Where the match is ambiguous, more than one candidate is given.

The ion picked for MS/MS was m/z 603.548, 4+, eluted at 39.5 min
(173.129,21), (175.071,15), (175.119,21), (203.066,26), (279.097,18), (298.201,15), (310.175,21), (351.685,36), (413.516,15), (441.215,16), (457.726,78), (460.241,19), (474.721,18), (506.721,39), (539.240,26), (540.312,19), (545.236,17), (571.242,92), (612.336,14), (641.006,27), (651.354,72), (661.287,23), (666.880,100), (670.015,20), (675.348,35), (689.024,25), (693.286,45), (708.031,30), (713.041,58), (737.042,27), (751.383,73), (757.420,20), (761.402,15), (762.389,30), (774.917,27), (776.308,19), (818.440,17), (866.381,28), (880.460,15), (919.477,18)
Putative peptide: ERSDSGGSSSEPFERHAPPLLR
Confidence: 0.60
Explained peaks:
(173.129,21) n/a, (175.071,15) n/a, (175.119,21) y1, (203.066,26) n/a, (279.097,18) n/a, (298.201,15) y5++, (310.175,21) n/a, (351.685,36) n/a, (413.516,15) n/a, (441.215,16) n/a, (457.726,78) n/a, (460.241,19) n/a, (474.721,18) n/a, (506.721,39) n/a, (539.240,26) n/a, (540.312,19) n/a, (545.236,17) n/a, (571.242,92) n/a, (612.336,14) n/a, (641.006,27) n/a, (651.354,72) n/a, (661.287,23) n/a, (666.880,100) y11++, (670.015,20) n/a, (675.348,35) n/a, (689.024,25) n/a, (693.286,45) n/a, (708.031,30) n/a, (713.041,58) n/a, (737.042,27) n/a, (751.383,73) n/a, (757.420,20) n/a, (761.402,15) n/a, (762.389,30) n/a, (774.917,27) y13++, (776.308,19) b8, (818.440,17) y14++, (866.381,28) n/a, (880.460,15) n/a, (919.477,18) n/a

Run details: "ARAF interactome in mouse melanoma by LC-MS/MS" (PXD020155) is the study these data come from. Sample organism: Mus musculus. The sample: strain: NRAS-mutated mouse melanoma cells; material: cultured melanoma cells; medium: HAM F-12 with 10% fetal bovine serum; extract: anti-ARAF immunoprecipitation, on-bead tryptic digest. The proteins had been digested by trypsin. Data were collected with HCD fragmentation on Q Exactive HF-X.